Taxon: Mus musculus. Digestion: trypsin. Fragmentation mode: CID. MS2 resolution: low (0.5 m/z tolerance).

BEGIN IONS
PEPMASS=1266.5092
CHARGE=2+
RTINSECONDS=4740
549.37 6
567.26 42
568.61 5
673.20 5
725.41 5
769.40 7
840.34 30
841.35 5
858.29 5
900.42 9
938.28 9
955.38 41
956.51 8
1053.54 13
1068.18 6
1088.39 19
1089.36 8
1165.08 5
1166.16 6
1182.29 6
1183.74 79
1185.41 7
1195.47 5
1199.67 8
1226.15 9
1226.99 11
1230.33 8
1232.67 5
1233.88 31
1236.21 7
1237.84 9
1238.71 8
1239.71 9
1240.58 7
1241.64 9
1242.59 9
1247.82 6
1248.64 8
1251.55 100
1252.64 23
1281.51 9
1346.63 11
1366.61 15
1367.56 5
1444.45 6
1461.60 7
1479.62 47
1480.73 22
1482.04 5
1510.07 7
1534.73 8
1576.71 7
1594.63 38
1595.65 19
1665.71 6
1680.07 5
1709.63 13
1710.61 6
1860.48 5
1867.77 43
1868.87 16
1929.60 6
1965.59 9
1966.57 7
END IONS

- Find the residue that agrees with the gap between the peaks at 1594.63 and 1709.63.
  The observed gap, 115.00, agrees with the residue mass of aspartate (D), 115.03.

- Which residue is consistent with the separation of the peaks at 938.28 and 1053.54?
  Observed 115.26, residue mass 115.03, matched to aspartate (D).

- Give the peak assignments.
  567.26 [y5]; 769.40 [y7]; 900.42 [y8]; 1088.39 [y10]; 1251.55 [y11]; 1366.61 [y12]; 1479.62 [y13]; 1594.63 [y14]; 1709.63 [y15]; 938.28 [b5]; 1053.54 [b6]; 1281.51 [b8]; 1444.45 [b9]; 1965.59 [b14]; 549.37 [y5-H2O]; 1461.60 [y13-H2O]; 1576.71 [y14-H2O]; 725.41 [b4-H3PO4]; 840.34 [b5-H3PO4]; 955.38 [b6-H3PO4]; 1346.63 [b9-H3PO4]; 1534.73 [b11-H3PO4]; 1665.71 [b12-H3PO4]; 1867.77 [b14-H3PO4]; 841.35 [b5-H3PO4+i]; 956.51 [b6-H3PO4+i]; 1089.36 [y10+i]; 1252.64 [y11+i]; 1367.56 [y12+i]; 1480.73 [y13+i]; 1595.65 [y14+i]; 1710.61 [y15+i]; 1868.87 [b14-H3PO4+i]; 1966.57 [b14+i]

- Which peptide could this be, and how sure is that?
  (tmtpro)-S(ph)MGYDDLDYGMMSDYGTAR (confidence 0.99)

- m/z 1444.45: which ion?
  m/z 1444.45 is labelled b9, which refers to the first 9 residues (SMGYDDLDY), charge 1+.

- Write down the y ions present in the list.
  y5, y7, y8, y10, y11, y12, y13, y14 and y15.